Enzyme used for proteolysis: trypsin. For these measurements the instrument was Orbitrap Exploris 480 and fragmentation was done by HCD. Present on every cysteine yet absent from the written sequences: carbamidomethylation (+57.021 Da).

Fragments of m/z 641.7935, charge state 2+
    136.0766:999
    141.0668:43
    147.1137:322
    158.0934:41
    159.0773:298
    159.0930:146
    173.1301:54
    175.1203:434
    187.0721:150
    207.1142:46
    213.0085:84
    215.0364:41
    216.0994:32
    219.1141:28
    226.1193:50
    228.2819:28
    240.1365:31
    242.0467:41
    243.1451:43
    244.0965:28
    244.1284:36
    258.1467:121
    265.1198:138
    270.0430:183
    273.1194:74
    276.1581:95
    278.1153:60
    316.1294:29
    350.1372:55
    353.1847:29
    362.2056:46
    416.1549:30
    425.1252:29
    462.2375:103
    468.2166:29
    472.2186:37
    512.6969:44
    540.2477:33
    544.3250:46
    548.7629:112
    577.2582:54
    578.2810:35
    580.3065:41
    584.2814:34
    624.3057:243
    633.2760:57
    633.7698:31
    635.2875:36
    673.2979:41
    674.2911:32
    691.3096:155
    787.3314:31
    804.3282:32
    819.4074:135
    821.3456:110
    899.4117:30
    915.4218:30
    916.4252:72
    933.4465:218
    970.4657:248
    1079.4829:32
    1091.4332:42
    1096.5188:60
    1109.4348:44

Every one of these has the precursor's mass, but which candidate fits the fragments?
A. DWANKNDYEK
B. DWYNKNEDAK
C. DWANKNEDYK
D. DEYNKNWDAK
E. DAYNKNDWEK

Candidate E. Matched b and y ions per candidate: 3 for A, 3 for B, 2 for C, 2 for D and 13 for E.

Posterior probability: 0.99
Peak assignments:
mz,ion
147.1137,y(1)
276.1581,y(2)
462.2375,y(3)
577.2582,y(4)
691.3096,y(5)
819.4074,y(6)
933.4465,y(7)
1096.5188,y(8)
548.7629,y(8)++
584.2814,y(9)++
187.0721,b(2)
350.1372,b(3)
821.3456,b(7)
258.1467,y(2)-H2O
673.2979,y(5)-H2O
674.2911,y(5)-NH3
915.4218,y(7)-H2O
916.4252,y(7)-NH3
1079.4829,y(8)-NH3
540.2477,y(8)-NH3++
804.3282,b(7)-NH3
159.0773,a(2)
633.2760,p-NH3++
243.1451,internal NK
278.1153,internal YN
316.1294,internal WE
472.2186,internal NKND
136.0766,immonium Y
159.0930,immonium W